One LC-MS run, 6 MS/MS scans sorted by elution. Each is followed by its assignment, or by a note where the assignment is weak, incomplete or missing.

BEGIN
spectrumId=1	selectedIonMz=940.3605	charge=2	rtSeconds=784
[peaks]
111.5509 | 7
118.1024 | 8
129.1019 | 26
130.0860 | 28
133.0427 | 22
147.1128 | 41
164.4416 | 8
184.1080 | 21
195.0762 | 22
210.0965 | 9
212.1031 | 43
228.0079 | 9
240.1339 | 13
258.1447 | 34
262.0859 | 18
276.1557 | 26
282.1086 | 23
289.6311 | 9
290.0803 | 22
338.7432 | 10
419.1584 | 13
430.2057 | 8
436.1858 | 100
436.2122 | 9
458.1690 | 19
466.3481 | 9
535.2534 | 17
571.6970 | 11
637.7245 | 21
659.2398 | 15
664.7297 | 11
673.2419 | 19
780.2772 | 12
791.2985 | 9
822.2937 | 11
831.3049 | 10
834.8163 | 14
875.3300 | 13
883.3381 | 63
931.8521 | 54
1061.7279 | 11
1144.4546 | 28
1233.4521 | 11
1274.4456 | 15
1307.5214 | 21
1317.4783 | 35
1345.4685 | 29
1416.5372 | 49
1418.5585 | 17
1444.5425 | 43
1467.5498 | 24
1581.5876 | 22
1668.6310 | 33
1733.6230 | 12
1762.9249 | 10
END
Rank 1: NPSNC[Carbamidomethyl]YGEESNAVC[Carbamidomethyl]EK with a sodium ion in place of a proton (+21.982 Da); the site is not settled, probability 0.90
Source protein: Alpha-2-macroglobulin (A2M, Q7SIH1) | Protein positions: 274-289 | Species: Bos taurus
Marked peaks:
y3 436.1858
y15++ 883.3381
precursor-NH3++ 931.8521
a13 1416.5372
b2 212.1031
b13 1444.5425
y1 147.1128
a12 1317.4783
y2-H2O 258.1447
y14 1668.6310
b12 1345.4685
y10 1144.4546
y1-NH3 130.0860
y2 276.1557
y1-H2O 129.1019
y12 1467.5498
b3-NH3 282.1086
y13 1581.5876
int(C[Carbamidomethyl]E) 290.0803
b2-NH3 195.0762
C(cam) immonium 133.0427
y11 1307.5214
a2 184.1080
int(C[Carbamidomethyl]E-CO) 262.0859
y4 535.2534
b11 1274.4456
y14++ 834.8163
y3-NH3 419.1584
b15 1733.6230
y13++ 791.2985

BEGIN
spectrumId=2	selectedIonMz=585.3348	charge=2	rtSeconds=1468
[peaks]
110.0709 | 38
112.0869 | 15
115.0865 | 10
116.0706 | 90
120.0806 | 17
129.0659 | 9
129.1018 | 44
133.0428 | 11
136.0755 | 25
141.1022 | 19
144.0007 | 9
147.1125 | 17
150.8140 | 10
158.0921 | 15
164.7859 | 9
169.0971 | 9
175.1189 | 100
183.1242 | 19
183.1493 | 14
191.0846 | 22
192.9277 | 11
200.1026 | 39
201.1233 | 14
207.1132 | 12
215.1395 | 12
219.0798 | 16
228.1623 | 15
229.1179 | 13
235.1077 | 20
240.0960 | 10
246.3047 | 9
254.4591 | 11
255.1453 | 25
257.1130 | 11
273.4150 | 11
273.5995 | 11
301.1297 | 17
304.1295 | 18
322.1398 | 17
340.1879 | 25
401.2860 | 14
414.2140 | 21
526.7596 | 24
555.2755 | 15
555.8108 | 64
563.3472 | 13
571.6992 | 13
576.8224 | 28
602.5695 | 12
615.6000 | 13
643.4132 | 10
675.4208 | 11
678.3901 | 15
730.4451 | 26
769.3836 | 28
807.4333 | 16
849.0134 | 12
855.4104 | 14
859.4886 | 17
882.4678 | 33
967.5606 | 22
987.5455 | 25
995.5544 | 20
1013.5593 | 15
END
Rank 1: [Delta:H(2)C(2)]-RQESLELIR, probability 0.75
Marked peaks:
y1 175.1189
b7 882.4678
b6 769.3836
precursor-NH3++ 576.8224
y6 730.4451
y8 987.5455
a8 967.5606
b8 995.5544
b1 183.1242
y7 859.4886
R-NH3 immonium 112.0869
y1-NH3 158.0921
y3 401.2860
y5 643.4132

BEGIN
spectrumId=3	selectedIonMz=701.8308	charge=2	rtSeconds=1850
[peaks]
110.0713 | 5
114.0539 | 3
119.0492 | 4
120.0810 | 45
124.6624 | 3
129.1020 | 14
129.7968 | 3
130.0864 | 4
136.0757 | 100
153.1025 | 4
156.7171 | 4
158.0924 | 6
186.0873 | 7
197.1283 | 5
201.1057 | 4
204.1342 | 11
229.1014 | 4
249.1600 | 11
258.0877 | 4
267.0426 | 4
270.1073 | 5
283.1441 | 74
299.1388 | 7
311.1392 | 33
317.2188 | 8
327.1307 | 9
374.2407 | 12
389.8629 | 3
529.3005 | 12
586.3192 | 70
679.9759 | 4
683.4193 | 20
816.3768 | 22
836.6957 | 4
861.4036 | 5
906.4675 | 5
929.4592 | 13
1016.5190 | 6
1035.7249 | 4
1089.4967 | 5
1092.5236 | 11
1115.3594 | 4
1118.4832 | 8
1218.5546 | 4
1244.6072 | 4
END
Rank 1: unassigned

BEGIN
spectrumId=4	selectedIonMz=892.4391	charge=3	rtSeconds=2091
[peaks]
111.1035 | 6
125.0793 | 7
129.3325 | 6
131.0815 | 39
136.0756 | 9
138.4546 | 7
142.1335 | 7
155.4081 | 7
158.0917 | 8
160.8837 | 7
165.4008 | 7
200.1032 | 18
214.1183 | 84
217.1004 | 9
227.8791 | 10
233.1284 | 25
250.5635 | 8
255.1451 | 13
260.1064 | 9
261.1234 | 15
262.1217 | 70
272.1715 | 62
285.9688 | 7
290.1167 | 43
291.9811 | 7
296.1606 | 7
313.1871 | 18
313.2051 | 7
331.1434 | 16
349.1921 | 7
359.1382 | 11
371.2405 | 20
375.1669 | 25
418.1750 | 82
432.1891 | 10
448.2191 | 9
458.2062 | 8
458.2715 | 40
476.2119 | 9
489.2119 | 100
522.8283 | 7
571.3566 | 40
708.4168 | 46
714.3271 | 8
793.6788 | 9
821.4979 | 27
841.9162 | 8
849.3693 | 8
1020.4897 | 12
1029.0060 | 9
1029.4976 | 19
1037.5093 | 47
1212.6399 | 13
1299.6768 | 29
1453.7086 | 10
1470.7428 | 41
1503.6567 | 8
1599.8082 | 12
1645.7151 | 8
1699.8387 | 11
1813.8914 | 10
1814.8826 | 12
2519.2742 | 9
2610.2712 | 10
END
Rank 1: [Carbamidomethyl]-TMQALPYNTQGNSNNYLHLSVPR, probability 0.65; or TM[Carbamidomethyl]QALPYNTQGNSNNYLHLSVPR, probability 0.05
The fragments leave the site open.
Marked peaks (top candidate):
b4 489.2119
b3 418.1750
a2 262.1217
y2 272.1715
y18++ 1037.5093
y6 708.4168
b2 290.1167
y13 1470.7428
y4 458.2715
y5 571.3566
a1 131.0815
y11 1299.6768
y7 821.4979
int(PYN) 375.1669
int(PY-CO) 233.1284
y3 371.2405
int(QAL) 313.1871
int(QA) 200.1032
int(MQA) 331.1434
int(PY) 261.1234
y2-NH3 255.1451
y10 1212.6399
y16 13C 1814.8826
y15 1699.8387
y13-NH3 1453.7086
y16 1813.8914
Y immonium 136.0756
int(PYNT) 476.2119
int(MQ) 260.1064
y15-NH3++ 841.9162
y1-NH3 158.0917

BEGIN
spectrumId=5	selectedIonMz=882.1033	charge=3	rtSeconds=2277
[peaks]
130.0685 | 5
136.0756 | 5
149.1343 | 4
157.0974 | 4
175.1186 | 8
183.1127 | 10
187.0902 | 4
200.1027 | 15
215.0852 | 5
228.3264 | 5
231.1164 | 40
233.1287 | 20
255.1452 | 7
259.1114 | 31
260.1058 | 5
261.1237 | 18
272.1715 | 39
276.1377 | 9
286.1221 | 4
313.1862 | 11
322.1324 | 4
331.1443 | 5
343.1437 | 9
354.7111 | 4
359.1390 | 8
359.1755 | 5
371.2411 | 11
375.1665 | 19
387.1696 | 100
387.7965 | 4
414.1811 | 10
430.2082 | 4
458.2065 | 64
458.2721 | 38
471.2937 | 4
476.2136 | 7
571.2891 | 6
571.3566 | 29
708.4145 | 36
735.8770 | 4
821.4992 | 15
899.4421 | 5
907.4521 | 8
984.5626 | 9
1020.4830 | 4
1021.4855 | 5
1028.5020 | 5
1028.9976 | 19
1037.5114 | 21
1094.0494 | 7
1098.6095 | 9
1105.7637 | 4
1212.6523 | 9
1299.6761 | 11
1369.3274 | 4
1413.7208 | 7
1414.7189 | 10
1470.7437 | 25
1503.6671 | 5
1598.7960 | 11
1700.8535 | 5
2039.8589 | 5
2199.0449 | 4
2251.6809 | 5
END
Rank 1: [Delta:H(2)C(2)]-TMQALPYNTQGNSNNYLHLSVPR, probability 0.85
Theoretical neutral mass: 2643.2864 Da | Intensity explained: 83% | Bonds covered: 19 of 22 | Source protein: Complement C3 (C3, Q2UVX4) | Protein positions: 438-460 | Species: Bos taurus
Marked peaks:
b3 387.1696
b4 458.2065
a2 231.1164
y2 272.1715
y4 458.2721
y6 708.4145
b2 259.1114
y5 571.3566
y13 1470.7437
y18++ 1037.5114
int(PY-CO) 233.1287
y18-NH3++ 1028.9976
int(PYN) 375.1665
int(PY) 261.1237
y7 821.4992
int(QA) 200.1027
int(QAL) 313.1862
y11 1299.6761
y3 371.2411
y14 1598.7960
y12 13C 1414.7189
y9 1098.6095
y10 1212.6523
y8 984.5626
y1 175.1186
y16++ 907.4521
int(PYNT) 476.2136
y12 1413.7208
y2-NH3 255.1452
y19++ 1094.0494
b5 571.2891
int(MQA) 331.1443
a3 359.1755
Y immonium 136.0756
int(MQ) 260.1058
y13++ 735.8770
y6++ 354.7111
a4 430.2082

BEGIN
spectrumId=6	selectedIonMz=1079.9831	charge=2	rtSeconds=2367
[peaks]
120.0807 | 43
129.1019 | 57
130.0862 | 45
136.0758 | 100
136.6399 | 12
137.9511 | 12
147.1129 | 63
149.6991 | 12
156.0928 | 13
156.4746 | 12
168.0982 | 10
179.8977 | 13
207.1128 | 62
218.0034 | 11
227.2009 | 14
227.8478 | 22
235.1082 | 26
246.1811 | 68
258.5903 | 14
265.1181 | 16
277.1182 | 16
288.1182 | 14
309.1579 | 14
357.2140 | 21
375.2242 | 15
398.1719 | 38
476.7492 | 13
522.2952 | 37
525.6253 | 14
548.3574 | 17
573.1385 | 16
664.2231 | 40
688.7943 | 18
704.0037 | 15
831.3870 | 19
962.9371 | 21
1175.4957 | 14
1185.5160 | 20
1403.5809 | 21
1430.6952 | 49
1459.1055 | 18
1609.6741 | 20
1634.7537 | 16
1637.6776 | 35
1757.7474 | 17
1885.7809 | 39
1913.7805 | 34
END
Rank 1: AYYEDSPQQVFSAEFEVK with a sodium ion in place of a proton (+21.982 Da) (unlocalised), probability 0.40
Marked peaks:
Y immonium 136.0758
y2 246.1811
y1 147.1129
a2 207.1128
y1-H2O 129.1019
y12 1430.6952
y1-NH3 130.0862
F immonium 120.0807
a16 1885.7809
b3 398.1719
y4 522.2952
b14 1637.6776
b16 1913.7805
b2 235.1082
y16++ 962.9371
y3-H2O 357.2140
a14 1609.6741
y7 831.3870
int(FE) 277.1182
y3 375.2242

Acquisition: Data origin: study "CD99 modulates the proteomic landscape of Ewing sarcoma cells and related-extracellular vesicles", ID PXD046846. The sample analysed here came from Homo sapiens. The sample: strain: TC-71; material: extracellular vesicles from cell culture medium; health: Ewing sarcoma; medium: IMDM with 10% vesicle-depleted fetal bovine serum; time: 24 h conditioning; extract: RIPA lysate, tryptic digest. Proteolytic enzyme: trypsin. Instrument: Q Exactive.